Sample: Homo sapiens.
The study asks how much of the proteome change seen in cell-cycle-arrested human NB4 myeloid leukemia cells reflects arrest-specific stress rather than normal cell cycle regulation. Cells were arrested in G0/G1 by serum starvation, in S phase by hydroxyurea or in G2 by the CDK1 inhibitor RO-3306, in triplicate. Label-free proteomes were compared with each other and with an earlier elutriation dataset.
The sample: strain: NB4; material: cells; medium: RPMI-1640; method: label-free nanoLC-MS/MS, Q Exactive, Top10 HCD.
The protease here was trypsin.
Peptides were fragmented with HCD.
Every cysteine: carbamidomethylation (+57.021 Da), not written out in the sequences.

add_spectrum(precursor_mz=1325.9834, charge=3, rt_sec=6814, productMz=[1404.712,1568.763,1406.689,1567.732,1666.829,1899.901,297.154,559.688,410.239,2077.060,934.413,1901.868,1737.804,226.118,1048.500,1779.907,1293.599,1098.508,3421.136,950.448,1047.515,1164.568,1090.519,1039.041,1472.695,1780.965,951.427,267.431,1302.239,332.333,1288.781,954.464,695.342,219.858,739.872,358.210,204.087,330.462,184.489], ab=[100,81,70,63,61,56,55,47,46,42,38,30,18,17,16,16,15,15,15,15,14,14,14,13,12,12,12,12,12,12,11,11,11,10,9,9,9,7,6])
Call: DQAVAVQHSVEEITDNYPQAIVYPFIISSESYSFK via the M+1 peak
Chance of being right: 75%
Other possibilities: DQAVAVQHSVEEITDNYPQ[Deamidated]AIVYPFIISSESYSFK (15%)
From protein: DNA-dependent protein kinase catalytic subunit (PRKDC, P78527) | Residues: 3509-3543 | Organism: Homo sapiens | Precursor neutral mass: 3974.928 Da (M+1 peak)
Marked peaks (best match): {"y(12)": 1404.712, "b(13)": 1406.689, "y(14)": 1666.829, "b(17)": 1899.901, "PQA internal": 297.154, "PQAI internal": 410.239, "y(8)": 934.413, "PQ internal": 226.118, "y(15)": 1779.907, "b(12)": 1293.599, "b(20)^2": 1098.508, "b(17)^2": 950.448, "y(9)": 1047.515, "b(11)": 1164.568, "b(7)-NH3": 695.342, "PFI internal": 358.210}